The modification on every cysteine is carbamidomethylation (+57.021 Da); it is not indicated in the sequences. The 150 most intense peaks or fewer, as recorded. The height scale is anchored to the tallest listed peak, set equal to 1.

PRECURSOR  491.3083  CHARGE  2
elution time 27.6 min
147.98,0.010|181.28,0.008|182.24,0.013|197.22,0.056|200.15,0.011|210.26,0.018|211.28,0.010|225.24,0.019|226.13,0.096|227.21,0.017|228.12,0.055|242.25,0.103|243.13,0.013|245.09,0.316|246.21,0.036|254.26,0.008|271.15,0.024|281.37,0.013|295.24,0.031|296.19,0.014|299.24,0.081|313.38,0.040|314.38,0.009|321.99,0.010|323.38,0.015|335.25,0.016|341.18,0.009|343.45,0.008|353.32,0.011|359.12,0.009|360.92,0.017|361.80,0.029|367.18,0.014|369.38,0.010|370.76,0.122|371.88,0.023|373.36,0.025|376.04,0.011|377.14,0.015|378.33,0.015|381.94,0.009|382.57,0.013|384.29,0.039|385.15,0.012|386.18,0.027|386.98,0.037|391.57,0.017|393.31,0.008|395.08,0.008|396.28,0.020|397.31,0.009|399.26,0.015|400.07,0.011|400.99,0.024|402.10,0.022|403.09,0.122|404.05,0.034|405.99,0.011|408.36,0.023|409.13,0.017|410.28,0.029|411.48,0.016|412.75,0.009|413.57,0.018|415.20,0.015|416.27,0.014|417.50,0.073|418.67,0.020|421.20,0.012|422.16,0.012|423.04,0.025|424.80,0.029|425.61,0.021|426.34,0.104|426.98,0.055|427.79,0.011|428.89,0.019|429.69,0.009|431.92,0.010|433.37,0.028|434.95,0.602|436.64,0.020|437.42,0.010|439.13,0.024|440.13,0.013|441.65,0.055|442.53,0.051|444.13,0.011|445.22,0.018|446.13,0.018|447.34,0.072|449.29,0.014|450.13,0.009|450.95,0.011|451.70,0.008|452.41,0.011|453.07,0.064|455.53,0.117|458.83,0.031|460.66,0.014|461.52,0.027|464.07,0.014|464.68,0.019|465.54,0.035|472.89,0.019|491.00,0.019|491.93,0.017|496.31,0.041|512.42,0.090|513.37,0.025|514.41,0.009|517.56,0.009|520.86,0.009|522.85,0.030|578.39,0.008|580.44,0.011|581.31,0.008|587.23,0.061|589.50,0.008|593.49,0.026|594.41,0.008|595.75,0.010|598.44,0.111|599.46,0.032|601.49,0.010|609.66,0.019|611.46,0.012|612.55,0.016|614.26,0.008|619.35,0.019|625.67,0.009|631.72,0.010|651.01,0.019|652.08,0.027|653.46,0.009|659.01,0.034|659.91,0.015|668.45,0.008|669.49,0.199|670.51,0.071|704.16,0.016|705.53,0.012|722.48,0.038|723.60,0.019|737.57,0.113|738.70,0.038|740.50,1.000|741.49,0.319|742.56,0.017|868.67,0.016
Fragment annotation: y2 +PE at 245.09; y3 +K at 373.36; y5 +KP at 598.44; y6 +A at 669.49; y7 +A at 740.50; y7++ at 370.76; y8++ +K at 434.95; b2 +IK at 242.25; b3 +A at 313.38; b4 +A at 384.29; b5 +K at 512.42; b7 +PK at 737.57; y7-H2O at 722.48; b3-H2O at 295.24; b4 isotope at 385.15; b5 isotope at 513.37; y5 isotope at 599.46; y6 isotope at 670.51; y7-H2O isotope at 723.60; b7 isotope at 738.70; y7 isotope at 741.49
Suggested sequence: IKAAKPKPE [99%]
Mods: none
Molecular formula: C45H80N12O12
Precursor mass error: +0.2 ppm
Share of listed intensity explained: 53%
Cleavages seen: 7 of 8
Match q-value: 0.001
Taxon: Schizosaccharomyces pombe
Observed mass: 980.602 Da
Residues whose order the peaks leave open: P8-E9

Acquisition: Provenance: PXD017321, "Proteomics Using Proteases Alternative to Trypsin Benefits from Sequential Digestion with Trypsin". The sample comes from Schizosaccharomyces pombe OY26. The sample: strain: oy26; material: whole cell lysate; extract: in-gel digest with GluC. Protease for the digest: Glu-C. Instrument: LTQ Orbitrap Elite; fragmentation: CID. Fragment masses are of low resolution, good to about 0.5 m/z.